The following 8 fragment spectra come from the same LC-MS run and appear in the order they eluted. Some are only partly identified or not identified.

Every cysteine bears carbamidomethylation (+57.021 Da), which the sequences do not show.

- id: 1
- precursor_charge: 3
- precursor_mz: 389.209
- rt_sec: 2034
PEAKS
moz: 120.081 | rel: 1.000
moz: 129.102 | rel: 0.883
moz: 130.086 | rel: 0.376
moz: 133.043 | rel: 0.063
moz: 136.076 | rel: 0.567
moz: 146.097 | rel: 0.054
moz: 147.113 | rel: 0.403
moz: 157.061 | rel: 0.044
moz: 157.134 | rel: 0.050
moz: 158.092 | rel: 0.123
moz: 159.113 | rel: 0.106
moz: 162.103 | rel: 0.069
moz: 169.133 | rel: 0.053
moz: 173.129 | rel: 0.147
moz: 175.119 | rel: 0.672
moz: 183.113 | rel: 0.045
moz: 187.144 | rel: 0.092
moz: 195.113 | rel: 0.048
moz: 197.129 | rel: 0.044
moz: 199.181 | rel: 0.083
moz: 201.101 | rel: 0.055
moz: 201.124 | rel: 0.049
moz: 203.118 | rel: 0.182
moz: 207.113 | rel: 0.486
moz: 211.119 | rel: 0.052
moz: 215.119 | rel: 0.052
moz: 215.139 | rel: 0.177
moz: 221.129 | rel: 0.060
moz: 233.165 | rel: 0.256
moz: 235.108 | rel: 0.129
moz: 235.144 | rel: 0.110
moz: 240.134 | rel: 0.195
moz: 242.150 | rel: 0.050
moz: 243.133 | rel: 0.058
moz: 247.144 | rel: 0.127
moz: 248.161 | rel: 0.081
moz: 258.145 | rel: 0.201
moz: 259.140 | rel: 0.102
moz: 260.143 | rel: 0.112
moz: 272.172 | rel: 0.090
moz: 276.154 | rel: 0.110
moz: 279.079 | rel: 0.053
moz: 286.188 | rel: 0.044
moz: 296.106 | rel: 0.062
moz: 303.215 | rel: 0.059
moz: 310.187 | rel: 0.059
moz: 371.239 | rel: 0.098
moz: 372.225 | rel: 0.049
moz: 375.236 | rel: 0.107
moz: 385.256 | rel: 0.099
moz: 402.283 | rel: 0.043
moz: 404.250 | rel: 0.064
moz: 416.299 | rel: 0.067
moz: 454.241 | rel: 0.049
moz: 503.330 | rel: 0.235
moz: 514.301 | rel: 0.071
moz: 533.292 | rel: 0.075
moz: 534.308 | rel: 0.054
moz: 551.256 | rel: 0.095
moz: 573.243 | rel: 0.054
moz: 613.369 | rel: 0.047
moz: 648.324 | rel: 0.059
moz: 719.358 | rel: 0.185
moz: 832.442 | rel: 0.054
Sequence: VSFIADEKEK, probability 98%
PTMs: none
Intensity explained: 37%
Cleavages seen: 7 of 9
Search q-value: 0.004
Order taken from the database: V1-F3
Assigned peaks: {"immonium F": 120.081, "y1-H2O": 129.102, "y1-NH3": 130.086, "y1": 147.113, "a2": 159.113, "y2-H2O": 258.145, "y2": 276.154, "y3": 404.250, "y4": 533.292, "y5": 648.324, "y6": 719.358, "y7": 832.442}

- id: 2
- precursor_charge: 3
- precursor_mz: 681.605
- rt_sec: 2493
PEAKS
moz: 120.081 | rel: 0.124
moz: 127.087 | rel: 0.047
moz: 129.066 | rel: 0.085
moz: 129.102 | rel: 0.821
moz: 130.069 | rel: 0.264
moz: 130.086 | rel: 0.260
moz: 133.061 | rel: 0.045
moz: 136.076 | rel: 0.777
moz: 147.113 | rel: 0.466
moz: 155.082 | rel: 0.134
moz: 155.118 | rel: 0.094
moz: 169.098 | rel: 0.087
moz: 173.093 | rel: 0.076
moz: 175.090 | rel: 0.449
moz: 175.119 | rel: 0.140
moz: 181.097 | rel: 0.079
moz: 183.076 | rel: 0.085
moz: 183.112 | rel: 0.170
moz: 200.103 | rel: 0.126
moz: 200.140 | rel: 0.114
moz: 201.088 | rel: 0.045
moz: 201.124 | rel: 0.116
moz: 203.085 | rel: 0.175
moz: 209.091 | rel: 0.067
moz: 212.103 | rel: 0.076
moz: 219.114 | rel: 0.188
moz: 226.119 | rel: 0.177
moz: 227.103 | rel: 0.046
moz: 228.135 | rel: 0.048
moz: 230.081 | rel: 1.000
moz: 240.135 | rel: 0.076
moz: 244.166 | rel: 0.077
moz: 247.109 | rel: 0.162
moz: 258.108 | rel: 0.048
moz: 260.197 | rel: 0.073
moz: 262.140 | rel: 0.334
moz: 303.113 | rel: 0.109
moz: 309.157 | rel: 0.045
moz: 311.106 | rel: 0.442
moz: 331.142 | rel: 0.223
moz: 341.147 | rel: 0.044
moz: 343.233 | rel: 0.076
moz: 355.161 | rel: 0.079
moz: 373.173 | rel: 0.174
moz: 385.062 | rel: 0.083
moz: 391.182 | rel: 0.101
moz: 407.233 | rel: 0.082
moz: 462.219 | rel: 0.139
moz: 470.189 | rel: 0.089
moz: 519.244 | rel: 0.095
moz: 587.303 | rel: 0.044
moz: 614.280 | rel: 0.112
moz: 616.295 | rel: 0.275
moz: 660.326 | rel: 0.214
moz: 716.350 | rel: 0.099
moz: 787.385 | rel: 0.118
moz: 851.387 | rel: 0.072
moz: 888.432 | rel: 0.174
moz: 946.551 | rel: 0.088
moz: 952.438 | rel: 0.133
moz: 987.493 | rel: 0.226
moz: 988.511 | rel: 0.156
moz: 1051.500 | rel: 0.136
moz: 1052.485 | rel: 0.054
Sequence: unidentified

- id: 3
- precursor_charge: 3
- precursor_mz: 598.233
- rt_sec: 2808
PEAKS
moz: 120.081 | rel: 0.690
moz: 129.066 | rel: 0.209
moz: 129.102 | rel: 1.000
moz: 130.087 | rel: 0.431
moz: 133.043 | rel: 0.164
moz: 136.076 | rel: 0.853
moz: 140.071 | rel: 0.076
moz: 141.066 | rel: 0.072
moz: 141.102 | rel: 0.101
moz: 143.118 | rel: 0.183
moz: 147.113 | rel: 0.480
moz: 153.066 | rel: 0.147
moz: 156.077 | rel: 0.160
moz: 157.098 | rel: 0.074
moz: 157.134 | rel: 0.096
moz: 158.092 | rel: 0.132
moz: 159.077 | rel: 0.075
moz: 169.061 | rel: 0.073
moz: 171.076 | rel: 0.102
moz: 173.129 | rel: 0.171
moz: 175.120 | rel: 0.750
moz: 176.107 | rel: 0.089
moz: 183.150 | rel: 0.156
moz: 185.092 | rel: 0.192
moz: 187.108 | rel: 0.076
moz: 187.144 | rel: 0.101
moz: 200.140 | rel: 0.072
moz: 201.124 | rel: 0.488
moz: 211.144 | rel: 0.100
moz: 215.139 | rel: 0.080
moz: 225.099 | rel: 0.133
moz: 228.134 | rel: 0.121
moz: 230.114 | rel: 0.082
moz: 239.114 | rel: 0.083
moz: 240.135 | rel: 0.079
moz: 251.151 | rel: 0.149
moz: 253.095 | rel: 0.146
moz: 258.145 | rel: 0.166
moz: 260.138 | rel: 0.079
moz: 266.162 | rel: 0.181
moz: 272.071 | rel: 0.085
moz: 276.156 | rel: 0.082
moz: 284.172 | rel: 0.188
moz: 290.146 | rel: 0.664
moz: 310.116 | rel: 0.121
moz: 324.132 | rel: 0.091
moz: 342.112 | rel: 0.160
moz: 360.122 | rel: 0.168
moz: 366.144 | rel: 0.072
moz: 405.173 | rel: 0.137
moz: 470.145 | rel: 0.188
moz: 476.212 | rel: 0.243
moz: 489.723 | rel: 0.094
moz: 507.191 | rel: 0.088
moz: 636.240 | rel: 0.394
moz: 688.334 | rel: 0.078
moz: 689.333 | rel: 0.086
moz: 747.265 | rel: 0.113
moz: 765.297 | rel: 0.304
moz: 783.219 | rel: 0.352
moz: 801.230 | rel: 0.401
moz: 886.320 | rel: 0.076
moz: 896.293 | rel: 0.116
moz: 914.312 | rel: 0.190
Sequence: none found

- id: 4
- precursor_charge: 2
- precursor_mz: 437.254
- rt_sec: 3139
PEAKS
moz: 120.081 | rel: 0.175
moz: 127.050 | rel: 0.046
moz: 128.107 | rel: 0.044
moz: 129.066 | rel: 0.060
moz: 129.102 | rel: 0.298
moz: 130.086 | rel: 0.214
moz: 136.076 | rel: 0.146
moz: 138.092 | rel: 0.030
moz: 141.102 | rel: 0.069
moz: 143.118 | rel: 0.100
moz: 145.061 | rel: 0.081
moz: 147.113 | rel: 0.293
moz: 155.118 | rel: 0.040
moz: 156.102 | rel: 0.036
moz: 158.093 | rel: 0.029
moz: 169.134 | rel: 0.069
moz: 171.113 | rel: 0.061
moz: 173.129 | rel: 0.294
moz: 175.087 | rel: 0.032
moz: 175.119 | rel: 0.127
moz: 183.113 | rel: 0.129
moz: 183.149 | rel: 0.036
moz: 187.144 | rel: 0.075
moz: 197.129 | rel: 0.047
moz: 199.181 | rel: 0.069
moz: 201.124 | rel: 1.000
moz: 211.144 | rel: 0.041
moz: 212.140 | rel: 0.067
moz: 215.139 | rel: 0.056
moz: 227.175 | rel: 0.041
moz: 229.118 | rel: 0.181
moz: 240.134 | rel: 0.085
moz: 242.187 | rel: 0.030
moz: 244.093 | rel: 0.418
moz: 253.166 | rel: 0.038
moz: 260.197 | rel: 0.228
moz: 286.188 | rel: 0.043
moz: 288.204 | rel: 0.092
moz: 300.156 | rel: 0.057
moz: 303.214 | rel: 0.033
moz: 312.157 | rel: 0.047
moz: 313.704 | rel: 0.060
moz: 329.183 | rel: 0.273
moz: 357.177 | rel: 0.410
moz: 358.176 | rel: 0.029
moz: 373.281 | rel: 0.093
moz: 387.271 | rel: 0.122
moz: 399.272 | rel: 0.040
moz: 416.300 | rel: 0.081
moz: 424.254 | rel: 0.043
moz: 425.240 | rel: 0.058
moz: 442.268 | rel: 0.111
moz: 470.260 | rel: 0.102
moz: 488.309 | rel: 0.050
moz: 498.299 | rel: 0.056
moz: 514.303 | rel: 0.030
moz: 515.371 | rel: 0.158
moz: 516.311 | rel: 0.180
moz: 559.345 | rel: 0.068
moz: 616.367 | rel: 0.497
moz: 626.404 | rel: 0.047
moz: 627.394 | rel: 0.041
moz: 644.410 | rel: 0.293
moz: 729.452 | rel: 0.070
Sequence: GSLGADLIK, probability 98%
PTMs: none
Intensity explained: 40%
Cleavages seen: 7 of 8
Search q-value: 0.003
Order taken from the database: G1-S2
Assigned peaks: {"b2-H2O": 127.050, "y1-H2O": 129.102, "y1-NH3": 130.086, "b2": 145.061, "y1": 147.113, "b3-H2O": 240.134, "y2-H2O": 242.187, "GAD internal": 244.093, "y2": 260.197, "ADL internal": 300.156, "SLGA internal": 329.183, "LGAD internal": 357.177, "y3": 373.281, "y4": 488.309, "y5": 559.345, "y6": 616.367, "y7": 729.452}

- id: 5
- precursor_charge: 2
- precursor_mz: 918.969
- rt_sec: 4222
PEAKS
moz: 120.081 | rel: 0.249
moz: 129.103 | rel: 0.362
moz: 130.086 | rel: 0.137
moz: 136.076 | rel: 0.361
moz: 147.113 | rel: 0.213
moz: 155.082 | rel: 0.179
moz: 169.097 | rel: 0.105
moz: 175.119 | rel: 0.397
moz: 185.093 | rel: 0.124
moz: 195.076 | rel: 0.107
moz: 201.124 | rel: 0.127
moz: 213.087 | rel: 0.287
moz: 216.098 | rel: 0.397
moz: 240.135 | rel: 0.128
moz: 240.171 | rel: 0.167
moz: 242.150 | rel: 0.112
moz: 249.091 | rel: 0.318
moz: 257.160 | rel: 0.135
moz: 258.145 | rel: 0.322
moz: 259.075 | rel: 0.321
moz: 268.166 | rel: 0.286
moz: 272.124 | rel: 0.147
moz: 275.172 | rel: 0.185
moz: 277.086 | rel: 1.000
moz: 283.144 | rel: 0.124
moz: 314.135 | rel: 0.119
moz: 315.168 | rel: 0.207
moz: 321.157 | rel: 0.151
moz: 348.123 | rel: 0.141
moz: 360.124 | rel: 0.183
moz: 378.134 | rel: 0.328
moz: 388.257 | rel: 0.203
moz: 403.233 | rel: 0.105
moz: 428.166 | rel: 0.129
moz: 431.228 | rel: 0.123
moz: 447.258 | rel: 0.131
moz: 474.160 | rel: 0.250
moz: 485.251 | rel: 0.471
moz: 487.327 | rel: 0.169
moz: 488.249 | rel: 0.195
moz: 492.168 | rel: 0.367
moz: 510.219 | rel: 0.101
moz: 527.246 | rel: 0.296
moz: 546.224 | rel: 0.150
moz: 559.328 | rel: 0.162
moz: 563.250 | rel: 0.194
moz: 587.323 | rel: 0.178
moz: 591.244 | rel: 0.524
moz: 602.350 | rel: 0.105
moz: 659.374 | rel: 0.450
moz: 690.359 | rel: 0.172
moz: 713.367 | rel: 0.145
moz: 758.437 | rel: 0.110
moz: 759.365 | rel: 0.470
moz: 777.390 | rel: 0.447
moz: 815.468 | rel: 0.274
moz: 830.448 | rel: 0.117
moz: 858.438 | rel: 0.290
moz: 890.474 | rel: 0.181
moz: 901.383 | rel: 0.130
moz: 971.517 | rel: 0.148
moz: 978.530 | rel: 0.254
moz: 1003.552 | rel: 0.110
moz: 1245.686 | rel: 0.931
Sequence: no confident match

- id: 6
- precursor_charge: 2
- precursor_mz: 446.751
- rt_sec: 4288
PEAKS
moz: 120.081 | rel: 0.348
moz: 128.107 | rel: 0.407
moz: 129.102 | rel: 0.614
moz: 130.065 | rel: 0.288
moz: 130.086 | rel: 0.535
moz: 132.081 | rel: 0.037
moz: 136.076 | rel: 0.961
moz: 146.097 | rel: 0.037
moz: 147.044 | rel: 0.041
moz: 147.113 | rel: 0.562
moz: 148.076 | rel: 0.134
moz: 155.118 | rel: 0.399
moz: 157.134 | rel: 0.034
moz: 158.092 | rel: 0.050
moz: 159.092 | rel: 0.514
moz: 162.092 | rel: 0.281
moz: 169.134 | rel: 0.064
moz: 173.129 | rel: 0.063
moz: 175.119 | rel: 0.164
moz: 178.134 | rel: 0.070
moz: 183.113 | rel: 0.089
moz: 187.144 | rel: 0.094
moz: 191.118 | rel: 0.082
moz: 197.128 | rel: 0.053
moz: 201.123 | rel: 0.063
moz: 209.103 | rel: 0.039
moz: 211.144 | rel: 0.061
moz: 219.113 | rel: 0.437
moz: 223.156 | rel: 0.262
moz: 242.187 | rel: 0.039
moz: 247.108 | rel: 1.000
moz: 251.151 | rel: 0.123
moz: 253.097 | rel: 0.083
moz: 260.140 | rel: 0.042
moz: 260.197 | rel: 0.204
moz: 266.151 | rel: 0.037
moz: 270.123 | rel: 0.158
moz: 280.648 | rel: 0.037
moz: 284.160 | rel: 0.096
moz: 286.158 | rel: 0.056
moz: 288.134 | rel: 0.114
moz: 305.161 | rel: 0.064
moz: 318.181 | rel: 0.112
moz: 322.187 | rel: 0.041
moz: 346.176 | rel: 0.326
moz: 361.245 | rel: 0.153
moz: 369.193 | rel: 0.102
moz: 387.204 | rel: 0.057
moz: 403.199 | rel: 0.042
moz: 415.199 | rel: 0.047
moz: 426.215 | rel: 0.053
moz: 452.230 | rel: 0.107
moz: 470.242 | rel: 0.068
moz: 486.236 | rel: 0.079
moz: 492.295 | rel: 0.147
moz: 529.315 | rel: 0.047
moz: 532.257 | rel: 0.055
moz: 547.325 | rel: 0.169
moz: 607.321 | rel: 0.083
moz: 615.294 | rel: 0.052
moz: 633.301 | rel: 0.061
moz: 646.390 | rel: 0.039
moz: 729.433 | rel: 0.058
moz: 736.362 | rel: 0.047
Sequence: unknown

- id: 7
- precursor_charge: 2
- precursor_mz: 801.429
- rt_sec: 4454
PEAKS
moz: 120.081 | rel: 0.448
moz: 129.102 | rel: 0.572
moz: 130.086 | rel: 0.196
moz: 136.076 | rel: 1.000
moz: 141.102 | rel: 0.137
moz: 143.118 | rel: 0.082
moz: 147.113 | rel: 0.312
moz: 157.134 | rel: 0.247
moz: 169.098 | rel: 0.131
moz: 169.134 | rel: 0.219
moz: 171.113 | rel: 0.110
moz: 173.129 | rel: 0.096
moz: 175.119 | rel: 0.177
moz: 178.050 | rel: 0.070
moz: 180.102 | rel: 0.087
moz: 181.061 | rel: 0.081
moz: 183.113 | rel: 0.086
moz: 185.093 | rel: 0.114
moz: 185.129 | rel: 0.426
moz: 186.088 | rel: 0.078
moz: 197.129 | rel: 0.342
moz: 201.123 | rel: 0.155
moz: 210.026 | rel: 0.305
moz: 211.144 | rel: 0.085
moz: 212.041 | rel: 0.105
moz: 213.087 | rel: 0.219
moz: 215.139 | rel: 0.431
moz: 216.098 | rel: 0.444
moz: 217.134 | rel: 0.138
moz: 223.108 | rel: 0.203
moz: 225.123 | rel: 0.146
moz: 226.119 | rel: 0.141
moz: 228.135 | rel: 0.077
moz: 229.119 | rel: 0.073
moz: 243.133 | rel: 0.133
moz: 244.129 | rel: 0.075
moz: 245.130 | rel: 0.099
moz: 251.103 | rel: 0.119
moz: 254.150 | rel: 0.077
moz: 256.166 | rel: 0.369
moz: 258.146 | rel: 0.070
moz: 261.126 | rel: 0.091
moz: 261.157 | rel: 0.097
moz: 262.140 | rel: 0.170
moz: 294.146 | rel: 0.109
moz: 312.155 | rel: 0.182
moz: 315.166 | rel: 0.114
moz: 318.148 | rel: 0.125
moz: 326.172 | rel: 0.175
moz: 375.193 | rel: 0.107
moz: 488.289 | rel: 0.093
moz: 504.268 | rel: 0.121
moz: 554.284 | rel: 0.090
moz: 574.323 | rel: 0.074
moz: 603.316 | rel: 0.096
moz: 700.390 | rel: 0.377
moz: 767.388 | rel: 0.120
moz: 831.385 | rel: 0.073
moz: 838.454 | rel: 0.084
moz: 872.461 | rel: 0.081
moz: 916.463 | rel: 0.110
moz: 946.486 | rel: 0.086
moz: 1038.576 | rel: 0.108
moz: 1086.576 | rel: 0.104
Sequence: IAALM[Oxidation]GITDPVEIDK, probability 98%
PTMs: oxidation on M5
Intensity explained: 32%
Cleavages seen: 8 of 14
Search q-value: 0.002
Order taken from the database: I1-A2, L4-M5, G6-I7, T8-D9, P10-V11, E12-I13
Assigned peaks: {"y1-H2O": 129.102, "y1-NH3": 130.086, "y1": 147.113, "a2": 157.134, "b2": 185.129, "y2-H2O": 244.129, "b3": 256.166, "y2": 262.140, "DPV internal": 312.155, "LM[Oxidation]G internal": 318.148, "PVE internal": 326.172, "y4": 504.268, "PVEID internal": 554.284, "y6": 700.390, "y8": 916.463, "y10": 1086.576}

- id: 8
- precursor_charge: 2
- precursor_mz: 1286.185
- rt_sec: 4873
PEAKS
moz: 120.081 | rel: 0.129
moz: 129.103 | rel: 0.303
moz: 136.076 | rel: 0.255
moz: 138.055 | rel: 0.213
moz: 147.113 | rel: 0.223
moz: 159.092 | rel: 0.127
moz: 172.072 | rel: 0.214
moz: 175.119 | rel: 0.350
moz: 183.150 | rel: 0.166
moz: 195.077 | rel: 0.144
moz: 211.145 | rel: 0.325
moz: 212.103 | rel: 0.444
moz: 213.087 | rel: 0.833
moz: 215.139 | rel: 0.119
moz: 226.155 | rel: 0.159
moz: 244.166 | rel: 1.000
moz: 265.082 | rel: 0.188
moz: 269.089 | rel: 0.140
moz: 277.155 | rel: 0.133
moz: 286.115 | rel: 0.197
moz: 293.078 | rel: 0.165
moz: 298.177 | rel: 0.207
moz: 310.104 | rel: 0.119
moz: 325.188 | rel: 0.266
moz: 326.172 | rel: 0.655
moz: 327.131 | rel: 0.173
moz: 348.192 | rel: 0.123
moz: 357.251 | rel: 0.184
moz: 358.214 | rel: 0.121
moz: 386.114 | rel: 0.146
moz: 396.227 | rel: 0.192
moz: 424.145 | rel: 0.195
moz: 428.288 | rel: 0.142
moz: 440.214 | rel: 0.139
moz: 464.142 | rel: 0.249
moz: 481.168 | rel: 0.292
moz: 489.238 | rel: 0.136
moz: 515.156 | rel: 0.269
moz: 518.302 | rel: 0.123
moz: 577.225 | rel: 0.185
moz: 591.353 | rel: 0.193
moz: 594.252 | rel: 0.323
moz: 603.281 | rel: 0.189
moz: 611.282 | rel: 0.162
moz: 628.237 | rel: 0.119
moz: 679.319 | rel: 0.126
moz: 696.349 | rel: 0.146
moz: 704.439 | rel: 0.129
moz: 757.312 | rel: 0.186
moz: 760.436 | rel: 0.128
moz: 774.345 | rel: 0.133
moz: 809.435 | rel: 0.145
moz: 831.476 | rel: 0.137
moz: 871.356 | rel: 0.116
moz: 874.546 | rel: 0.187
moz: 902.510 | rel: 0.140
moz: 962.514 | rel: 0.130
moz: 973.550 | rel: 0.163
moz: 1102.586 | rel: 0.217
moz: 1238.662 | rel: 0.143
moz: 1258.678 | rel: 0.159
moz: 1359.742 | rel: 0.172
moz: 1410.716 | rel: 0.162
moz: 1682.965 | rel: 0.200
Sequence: no confident match

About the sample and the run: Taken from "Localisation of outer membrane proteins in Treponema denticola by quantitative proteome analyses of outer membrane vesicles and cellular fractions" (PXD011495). organism=Treponema denticola ATCC 35405. Sample details: strain: ATCC 35405. enzyme=trypsin. Run on Q Exactive, fragmented with HCD.